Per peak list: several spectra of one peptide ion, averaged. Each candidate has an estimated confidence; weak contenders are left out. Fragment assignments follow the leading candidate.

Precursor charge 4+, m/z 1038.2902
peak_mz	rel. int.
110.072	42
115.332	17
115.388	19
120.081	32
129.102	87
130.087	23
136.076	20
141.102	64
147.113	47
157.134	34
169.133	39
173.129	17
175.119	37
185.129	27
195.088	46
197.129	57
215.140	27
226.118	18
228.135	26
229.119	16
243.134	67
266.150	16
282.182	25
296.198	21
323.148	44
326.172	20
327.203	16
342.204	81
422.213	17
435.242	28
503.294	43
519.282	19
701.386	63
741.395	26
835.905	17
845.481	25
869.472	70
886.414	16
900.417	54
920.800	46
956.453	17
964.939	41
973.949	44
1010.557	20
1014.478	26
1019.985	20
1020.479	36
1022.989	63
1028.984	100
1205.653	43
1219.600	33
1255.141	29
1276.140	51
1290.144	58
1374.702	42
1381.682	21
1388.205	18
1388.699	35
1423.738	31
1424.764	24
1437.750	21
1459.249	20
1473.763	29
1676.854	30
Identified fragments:
imm. F 120.08
y1-H2O 129.10
y1-NH3 130.09
imm. Y 136.08
y1 147.11
b2-H2O 197.13
b2 215.14
internal PAP 266.15
internal PVV 296.20
internal PEV 326.17
y8 2+ 435.24
y10 2+ 519.28
y6 701.39
b7 741.40
y8 869.47
y12 1205.65
b25 2+ 1290.14
b27 2+ 1388.21
b27 2+ iso1 1388.70
b28 2+ 1437.75
Candidate peptides:
1) TIGTRPDNGMLSLGVSYRFGQGEAAPVVAPAPAPAPEVQTK	90%
Molecular formula: C183H293N51O57S | Theoretical neutral mass: 4149.1317 Da | Protein's organism: Escherichia coli

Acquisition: The sample originates from Escherichia coli. Precursor fragmentation: HCD.